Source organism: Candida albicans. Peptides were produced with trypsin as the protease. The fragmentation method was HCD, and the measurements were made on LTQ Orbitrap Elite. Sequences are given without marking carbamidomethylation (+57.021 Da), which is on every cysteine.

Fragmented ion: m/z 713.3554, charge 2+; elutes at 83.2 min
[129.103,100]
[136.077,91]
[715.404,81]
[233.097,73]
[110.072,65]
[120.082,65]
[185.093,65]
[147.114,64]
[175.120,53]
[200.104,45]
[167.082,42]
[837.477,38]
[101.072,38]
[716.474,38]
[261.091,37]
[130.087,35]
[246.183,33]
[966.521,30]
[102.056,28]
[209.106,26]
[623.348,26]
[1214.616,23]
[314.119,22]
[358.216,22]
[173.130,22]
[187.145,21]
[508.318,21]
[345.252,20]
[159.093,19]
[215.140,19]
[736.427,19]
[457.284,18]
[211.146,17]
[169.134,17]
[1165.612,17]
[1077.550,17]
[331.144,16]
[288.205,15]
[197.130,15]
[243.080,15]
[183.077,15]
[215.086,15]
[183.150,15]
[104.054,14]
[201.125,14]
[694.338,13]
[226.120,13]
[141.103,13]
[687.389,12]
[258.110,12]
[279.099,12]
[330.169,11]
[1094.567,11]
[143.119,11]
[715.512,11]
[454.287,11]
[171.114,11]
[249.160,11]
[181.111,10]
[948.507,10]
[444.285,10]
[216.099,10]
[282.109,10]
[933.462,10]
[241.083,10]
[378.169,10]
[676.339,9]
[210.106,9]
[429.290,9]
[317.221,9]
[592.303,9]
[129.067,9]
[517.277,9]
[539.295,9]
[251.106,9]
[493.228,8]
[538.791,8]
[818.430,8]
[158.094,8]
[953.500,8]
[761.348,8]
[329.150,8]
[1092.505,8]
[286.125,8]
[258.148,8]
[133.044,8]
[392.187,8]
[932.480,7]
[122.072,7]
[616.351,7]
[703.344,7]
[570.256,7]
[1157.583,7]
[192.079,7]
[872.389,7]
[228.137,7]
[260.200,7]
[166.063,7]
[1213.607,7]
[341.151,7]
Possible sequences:
- EMAQETIDYVVK, probability 99%
PTMs: none
Elemental formula: C62H100N14O22S
Intensity explained: 41%
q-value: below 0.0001
Organism: Candida albicans
Precursor neutral mass: 1424.696 Da
Identified fragments:
101.07  imm. Q
102.06  a1
104.05  imm. M
129.10  y1-18
130.09  y1-17
136.08  imm. Y
147.11  y1
233.10  a2
243.08  b2-18
246.18  y2
261.09  b2
314.12  b3-18
329.15  internal AQE
330.17  internal TID
331.14  internal MAQ
345.25  y3
378.17  internal DYV
392.19  internal IDY
508.32  y4
538.79  y9-18(2+)
539.30  y9-18(2+) M+1
623.35  y5
736.43  y6
837.48  y7
948.51  y8-18
966.52  y8
1077.55  y9-17
1094.57  y9
1165.61  y10